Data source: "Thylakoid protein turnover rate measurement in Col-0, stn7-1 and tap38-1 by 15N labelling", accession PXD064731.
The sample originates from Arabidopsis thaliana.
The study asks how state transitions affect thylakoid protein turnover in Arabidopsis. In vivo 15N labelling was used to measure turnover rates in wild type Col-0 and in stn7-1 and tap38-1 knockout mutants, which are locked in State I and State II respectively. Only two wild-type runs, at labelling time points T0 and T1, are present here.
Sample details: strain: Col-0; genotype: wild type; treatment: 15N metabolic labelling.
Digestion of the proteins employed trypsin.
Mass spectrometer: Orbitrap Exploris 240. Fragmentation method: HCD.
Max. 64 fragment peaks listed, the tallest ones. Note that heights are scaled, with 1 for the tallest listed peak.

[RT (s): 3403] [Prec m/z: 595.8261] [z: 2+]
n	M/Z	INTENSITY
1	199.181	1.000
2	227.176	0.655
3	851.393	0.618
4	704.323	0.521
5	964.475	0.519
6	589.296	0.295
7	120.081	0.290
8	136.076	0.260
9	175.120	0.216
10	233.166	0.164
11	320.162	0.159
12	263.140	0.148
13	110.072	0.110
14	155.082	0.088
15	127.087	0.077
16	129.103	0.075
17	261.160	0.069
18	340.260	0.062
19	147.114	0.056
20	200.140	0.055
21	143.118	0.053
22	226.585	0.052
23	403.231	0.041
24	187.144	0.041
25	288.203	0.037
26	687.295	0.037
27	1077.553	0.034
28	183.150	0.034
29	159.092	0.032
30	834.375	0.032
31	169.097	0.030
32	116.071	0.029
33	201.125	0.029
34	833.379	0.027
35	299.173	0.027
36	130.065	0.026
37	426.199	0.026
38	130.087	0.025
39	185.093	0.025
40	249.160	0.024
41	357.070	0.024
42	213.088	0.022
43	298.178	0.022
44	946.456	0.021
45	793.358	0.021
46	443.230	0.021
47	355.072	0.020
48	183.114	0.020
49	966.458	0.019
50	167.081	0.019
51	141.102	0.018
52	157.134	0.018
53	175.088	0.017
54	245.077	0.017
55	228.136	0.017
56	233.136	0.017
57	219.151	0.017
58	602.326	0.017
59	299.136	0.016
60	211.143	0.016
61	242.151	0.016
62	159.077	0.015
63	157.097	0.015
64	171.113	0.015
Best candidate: LIIFN[Deamidated]GELDR (prob. 99%)
PTMs: deamidation on N5
Cleavages seen: 7 of 9
What each peak is:
175.120 → y_1
403.231 → y_3
589.296 → y_5
704.323 → y_6
851.393 → y_7
426.199 → y_7^2
964.475 → y_8
1077.553 → y_9
227.176 → b_2
340.260 → b_3
687.295 → y_6-17
833.379 → y_7-18
199.181 → a_2
233.166 → int. IF-28
261.160 → int. IF
120.081 → imm(F)